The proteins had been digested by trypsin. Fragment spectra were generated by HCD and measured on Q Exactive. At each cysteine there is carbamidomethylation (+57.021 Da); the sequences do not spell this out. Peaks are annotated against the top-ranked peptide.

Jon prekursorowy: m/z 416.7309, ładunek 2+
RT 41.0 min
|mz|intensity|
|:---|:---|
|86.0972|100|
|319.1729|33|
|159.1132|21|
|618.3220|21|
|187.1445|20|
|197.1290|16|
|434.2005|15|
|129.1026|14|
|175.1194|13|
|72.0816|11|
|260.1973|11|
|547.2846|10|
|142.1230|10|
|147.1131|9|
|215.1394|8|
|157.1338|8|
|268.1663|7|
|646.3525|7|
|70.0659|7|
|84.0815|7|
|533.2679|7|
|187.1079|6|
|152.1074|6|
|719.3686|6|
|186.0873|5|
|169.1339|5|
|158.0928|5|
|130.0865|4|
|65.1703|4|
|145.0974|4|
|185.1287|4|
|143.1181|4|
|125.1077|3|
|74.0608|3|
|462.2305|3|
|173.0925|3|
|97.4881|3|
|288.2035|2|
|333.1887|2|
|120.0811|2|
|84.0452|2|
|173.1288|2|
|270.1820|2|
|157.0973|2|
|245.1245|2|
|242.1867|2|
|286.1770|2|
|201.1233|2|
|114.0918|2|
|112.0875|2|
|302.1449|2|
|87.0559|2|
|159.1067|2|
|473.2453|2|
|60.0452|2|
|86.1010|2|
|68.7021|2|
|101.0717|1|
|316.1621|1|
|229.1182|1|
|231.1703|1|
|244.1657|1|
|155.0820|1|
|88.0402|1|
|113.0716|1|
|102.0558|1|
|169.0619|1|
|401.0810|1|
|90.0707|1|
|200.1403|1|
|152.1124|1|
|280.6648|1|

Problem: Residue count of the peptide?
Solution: The peptide is 8 residues long.

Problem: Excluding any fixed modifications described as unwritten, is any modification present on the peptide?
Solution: None to report.

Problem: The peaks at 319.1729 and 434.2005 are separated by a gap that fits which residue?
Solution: A gap of 115.0276 fits aspartate (D), residue mass 115.0269.

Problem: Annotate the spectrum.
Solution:
m/z 175.1194: y1+ +R
m/z 319.1729: y3+ +GS
m/z 434.2005: y4+ +D
m/z 547.2846: y5+ +I
m/z 618.3220: y6+ +A
m/z 719.3686: y7+ +T
m/z 215.1394: b2+ +LT
m/z 286.1770: b3+ +A
m/z 158.0928: y1-NH3+
m/z 245.1245: y2-NH3+
m/z 302.1449: y3-NH3+
m/z 197.1290: b2-H2O+
m/z 268.1663: b3-H2O+
m/z 187.1445: a2+
m/z 145.0974: internal-TA-CO
m/z 155.0820: internal-TA-H2O
m/z 157.1338: internal-AI-CO
m/z 173.0925: internal-TA
m/z 185.1287: internal-AI
m/z 201.1233: internal-ID-CO
m/z 229.1182: internal-ID
m/z 60.0452: immonium S
m/z 74.0608: immonium T
m/z 86.0972: immonium L/I
m/z 88.0402: immonium D
m/z 112.0875: immonium R-NH3

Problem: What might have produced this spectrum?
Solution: LTAIDGSR (confident)

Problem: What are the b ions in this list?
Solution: b2 and b3.

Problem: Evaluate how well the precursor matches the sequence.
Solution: Calculated m/z: 416.7298; error: +2.7 ppm.